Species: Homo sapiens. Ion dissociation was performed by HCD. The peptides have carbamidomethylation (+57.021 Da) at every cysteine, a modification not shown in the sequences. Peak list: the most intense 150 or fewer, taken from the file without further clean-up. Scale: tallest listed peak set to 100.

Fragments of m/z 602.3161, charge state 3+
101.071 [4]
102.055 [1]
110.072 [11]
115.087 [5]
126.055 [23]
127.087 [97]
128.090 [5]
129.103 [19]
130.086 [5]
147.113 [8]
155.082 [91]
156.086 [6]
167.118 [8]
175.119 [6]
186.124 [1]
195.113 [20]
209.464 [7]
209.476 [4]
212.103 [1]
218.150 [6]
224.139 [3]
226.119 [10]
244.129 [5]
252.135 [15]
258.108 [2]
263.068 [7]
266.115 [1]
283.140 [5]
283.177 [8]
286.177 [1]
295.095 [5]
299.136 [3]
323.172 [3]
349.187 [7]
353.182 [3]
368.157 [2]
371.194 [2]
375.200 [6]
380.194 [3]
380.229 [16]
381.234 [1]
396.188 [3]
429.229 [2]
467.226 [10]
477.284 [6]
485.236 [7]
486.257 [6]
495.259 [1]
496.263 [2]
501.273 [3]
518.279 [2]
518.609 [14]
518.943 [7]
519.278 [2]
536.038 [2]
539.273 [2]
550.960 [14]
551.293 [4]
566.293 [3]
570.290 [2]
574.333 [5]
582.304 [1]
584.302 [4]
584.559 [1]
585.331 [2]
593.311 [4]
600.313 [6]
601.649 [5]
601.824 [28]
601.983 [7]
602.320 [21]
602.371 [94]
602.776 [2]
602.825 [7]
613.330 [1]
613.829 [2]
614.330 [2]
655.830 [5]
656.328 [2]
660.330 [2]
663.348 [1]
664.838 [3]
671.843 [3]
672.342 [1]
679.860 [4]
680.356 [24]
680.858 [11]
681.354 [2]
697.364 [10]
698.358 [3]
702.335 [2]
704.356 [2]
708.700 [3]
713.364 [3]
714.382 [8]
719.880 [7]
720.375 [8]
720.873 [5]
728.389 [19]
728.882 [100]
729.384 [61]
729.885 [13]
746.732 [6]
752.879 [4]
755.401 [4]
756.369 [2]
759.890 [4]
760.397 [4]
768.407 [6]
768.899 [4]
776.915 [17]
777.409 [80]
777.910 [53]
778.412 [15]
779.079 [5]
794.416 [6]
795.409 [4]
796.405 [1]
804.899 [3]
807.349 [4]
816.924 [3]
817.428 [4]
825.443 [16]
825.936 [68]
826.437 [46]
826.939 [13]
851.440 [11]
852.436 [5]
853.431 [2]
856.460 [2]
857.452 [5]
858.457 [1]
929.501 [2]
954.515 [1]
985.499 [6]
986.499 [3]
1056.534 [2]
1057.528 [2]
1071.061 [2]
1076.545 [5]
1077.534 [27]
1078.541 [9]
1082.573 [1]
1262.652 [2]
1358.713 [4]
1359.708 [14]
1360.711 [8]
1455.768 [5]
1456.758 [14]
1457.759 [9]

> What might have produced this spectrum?
#1 GPPPPPGKPQ[+0.9840]GPPPQGGNK [99%]

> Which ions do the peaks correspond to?
101.071 immonium Q | 127.087 a2 | 128.090 a2 13C | 129.103 y1-H2O | 130.086 y1-NH3 | 147.113 y1 | 155.082 b2 | 156.086 b2 13C | 167.118 internal-PP-CO | 186.124 internal-GK | 195.113 internal-PP | 224.139 a3 | 226.119 internal-PQ | 244.129 y2-NH3 | 252.135 b3 | 283.140 internal-PQG | 283.177 internal-PGK | 323.172 internal-PPQ | 349.187 b4 | 375.200 y4 | 380.194 internal-PPQG | 380.229 internal-PPGK | 381.234 internal-PPGK 13C | 477.284 internal-PPPGK | 518.609 y16(3+) | 518.943 y16(3+) 13C | 519.278 y16(3+) 13C2 | 539.273 y11(2+) | 550.960 y17(3+) | 551.293 y17(3+) 13C | 566.293 internal-PGKPQ[+0.9840]G | 574.333 internal-PPPPGK | 582.304 b7-H2O | 600.313 b7 | 602.320 parent(3+) | 671.843 y14-NH3(2+) | 672.342 y14-NH3(2+) 13C | 680.356 y14(2+) | 680.858 y14(2+) 13C | 681.354 y14(2+) 13C2 | 697.364 y7 | 720.375 y15-NH3(2+) | 720.873 y15-NH3(2+) 13C | 728.882 y15(2+) | 729.384 y15(2+) 13C | 729.885 y15(2+) 13C2 | 777.409 y16(2+) | 777.910 y16(2+) 13C | 778.412 y16(2+) 13C2 | 794.416 y8 | 817.428 y17-NH3(2+) | 825.936 y17(2+) | 826.437 y17(2+) 13C | 826.939 y17(2+) 13C2 | 851.440 y9 | 852.436 y9 13C | 954.515 b10 | 1077.534 y11 | 1078.541 y11 13C | 1262.652 y13 | 1359.708 y14 | 1360.711 y14 13C | 1456.758 y15 | 1457.759 y15 13C